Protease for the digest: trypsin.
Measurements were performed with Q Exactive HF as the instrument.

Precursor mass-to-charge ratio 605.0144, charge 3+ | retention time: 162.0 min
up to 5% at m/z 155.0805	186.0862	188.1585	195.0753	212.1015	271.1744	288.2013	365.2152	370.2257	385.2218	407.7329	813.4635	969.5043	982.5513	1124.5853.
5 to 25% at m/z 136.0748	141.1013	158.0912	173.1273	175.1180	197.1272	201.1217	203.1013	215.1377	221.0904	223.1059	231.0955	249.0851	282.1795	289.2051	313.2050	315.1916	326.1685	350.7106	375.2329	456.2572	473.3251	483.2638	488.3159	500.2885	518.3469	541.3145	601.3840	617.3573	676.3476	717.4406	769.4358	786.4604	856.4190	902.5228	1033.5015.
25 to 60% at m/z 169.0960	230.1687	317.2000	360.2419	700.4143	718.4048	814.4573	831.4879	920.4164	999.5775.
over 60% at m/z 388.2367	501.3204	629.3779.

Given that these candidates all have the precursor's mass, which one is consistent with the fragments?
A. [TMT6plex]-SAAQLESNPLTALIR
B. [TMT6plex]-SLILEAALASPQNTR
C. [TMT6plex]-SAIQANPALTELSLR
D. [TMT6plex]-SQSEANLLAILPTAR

Choose C, [TMT6plex]-SAIQANPALTELSLR.

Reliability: firm
Fragment annotation: b2 at 388.2367; b3 at 501.3204; b4 at 629.3779; y9 at 999.5775; y7 at 831.4879; b6 at 814.4573; y6 at 718.4048; b5 at 700.4143; b1 at 317.2000; a2 at 360.2419; intact tag at 230.1687; int. PA at 169.0960; a3 at 473.3251; y1 at 175.1180; y4 at 488.3159; y8 at 902.5228; int. PA-CO at 141.1013; y5 at 617.3573; y9²⁺ at 500.2885; a1 at 289.2051; int. TE at 231.0955; y1-NH3 at 158.0912; int. LS-CO at 173.1273; int. LS at 201.1217; int. LT-H2O at 197.1272; y3 at 375.2329; a6 at 786.4604; a4 at 601.3840; int. PAL at 282.1795; int. LT at 215.1377; int. TE-CO at 203.1013; y7-NH3²⁺ at 407.7329; int. NP at 212.1015; y2-NH3 at 271.1744; int. AN at 186.0862; b8 at 982.5513; y2 at 288.2013; b2-H2O at 370.2257